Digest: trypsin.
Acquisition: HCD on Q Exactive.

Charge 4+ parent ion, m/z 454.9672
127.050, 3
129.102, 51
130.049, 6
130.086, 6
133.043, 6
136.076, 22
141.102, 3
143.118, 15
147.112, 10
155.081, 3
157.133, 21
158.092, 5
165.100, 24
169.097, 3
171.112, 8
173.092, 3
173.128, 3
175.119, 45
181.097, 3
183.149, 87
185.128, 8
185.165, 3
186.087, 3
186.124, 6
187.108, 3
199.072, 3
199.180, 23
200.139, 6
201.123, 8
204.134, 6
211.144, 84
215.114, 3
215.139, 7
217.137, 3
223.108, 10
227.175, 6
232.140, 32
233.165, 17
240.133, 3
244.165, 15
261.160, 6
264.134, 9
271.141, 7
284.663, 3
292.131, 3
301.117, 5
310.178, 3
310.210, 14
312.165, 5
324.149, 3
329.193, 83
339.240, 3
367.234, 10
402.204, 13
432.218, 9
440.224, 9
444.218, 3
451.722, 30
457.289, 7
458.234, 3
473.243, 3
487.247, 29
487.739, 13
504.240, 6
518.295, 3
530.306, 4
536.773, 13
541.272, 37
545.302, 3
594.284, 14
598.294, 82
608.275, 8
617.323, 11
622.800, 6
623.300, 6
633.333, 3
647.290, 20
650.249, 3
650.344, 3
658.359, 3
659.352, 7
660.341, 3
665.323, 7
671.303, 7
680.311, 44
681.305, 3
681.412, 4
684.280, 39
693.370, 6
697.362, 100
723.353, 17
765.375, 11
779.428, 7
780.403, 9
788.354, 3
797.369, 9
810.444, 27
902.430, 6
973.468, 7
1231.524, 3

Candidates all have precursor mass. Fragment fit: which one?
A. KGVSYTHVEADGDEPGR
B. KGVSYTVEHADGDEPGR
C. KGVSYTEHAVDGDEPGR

C, sequence KGVSYTEHAVDGDEPGR. b and y ion matches: 10 for A, 10 for B and 15 for C.

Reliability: very high, 99%
Matched peaks: 136.08 Imm-Y, 158.09 y(1)-NH3, 165.10 y(3) 2+, 169.10 b(2)-NH3, 175.12 y(1), 186.12 b(2), 215.11 y(2)-NH3, 232.14 y(2), 312.17 y(3)-NH3, 329.19 y(3), 440.22 y(4)-H2O, 451.72 b(8) 2+, 458.23 y(4), 487.25 b(9) 2+, 536.77 b(10) 2+, 594.28 b(11) 2+, 622.80 b(12) 2+, 623.30 b(12) 2+ isotope, 671.30 b(13)-H2O 2+, 680.31 b(13) 2+, 765.38 b(7), 902.43 b(8), 973.47 b(9)